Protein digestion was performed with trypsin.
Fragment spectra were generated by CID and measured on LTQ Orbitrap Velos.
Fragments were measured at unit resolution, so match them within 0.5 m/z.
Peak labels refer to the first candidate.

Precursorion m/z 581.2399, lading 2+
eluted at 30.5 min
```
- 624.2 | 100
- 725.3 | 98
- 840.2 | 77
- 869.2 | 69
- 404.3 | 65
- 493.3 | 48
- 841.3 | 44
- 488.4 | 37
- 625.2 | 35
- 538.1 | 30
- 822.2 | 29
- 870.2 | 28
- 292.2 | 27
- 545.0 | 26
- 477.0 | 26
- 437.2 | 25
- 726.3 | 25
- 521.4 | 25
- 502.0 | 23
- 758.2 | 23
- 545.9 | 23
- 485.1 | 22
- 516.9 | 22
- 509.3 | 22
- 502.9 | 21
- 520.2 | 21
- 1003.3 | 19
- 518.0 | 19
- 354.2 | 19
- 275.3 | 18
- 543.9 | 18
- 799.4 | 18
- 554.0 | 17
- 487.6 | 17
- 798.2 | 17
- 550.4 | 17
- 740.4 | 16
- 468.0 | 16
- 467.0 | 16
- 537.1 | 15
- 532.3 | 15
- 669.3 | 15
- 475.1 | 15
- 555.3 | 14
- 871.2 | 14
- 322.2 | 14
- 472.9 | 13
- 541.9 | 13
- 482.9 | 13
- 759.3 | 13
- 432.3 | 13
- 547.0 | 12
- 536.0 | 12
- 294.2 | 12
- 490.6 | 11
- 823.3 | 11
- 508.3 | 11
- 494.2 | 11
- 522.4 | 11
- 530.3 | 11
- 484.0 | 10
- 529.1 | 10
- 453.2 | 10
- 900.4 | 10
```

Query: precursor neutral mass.
1160.465 Da, from (m/z − 1.00728) × 2.

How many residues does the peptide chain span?
11 amino acid residues.

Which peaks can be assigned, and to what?
404.3: y4; 624.2: y6; 725.3: y7; 840.2: y8; 1003.3: y9; 322.2: b3; 437.2: b4; 538.1: b5; 758.2: b7; 822.2: y8-H2O; 520.2: b5-H2O; 625.2: y6 13C; 726.3: y7 13C; 759.3: b7 13C; 823.3: y8-H2O 13C; 841.3: y8 13C

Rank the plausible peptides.
  TGYDTGYGGDR | 0.99

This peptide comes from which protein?
Outer membrane efflux protein (PP_0805, Q88PP3), residues 115 to 125.